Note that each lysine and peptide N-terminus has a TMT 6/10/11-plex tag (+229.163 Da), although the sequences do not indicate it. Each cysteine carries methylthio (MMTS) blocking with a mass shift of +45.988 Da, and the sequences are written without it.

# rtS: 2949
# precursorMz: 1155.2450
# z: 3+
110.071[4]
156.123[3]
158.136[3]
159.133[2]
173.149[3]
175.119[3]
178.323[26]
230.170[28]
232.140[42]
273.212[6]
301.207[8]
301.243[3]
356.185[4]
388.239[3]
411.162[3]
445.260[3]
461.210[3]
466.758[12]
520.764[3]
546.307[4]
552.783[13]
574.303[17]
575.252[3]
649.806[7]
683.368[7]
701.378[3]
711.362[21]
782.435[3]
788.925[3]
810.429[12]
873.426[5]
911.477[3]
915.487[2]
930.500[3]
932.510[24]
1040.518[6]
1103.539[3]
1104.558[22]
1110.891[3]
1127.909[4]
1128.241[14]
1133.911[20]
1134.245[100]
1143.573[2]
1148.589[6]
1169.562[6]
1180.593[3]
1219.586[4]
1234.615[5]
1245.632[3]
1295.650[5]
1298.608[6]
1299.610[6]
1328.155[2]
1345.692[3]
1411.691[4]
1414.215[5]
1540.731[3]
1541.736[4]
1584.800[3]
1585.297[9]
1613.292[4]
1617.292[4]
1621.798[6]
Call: ASGEHVTEEEIESLM[Oxidation]KDGDKNNDGR
How sure: 99%
Mods: oxidation on M15
Chemical formula: C134[13C]12H238N37[15N]3O54S
Precursor error: -0.3 ppm
Share of listed intensity explained: 59%
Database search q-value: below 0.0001
Protein match: Troponin C, skeletal muscle (Tnnc2, P20801)
Protein positions: 122-146
Organism: Mus musculus
Stretches of unproven order: S13-M15, G18-D19, N22-D23
Ion assignments: imm. H = 110.07, y1 = 175.12, cleaved tag = 230.17, y2 = 232.14, a1 = 273.21, b1 = 301.21, b5^2 = 356.19, b2 = 388.24, internal-SGEH = 411.16, b3 = 445.26, y4 = 461.21, y6^2 = 466.76, b8^2 = 520.76, a4 = 546.31, y8^2 = 552.78, b4 = 574.30, y5 = 575.25, b10^2 = 649.81, a5 = 683.37, internal-DKNN = 701.38, b5 = 711.36, a6 = 782.44, y10^2 = 788.93, b6 = 810.43, b7 = 911.48, y6-NH3 = 915.49, y6 = 932.51, b8 = 1040.52, y8 = 1104.56, prec-CH4SO^3 = 1133.91, b9 = 1169.56, b17^2 = 1180.59, y9 = 1219.59, b10 = 1298.61, b10 iso1 = 1299.61, b11 = 1411.69, b12 = 1540.73, b12 iso1 = 1541.74

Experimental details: The origin of the sample is Mus musculus. Recorded for this sample: strain: C57BL/6J; material: quadriceps muscle; extract: TiO2 phosphopeptide enrichment (acetyl-lysine flow-through); sex: female; mixed groups: young, aged, aged + Corylin, pooled reference. Digestion enzyme: trypsin. The instrument in this experiment was Orbitrap Fusion Lumos.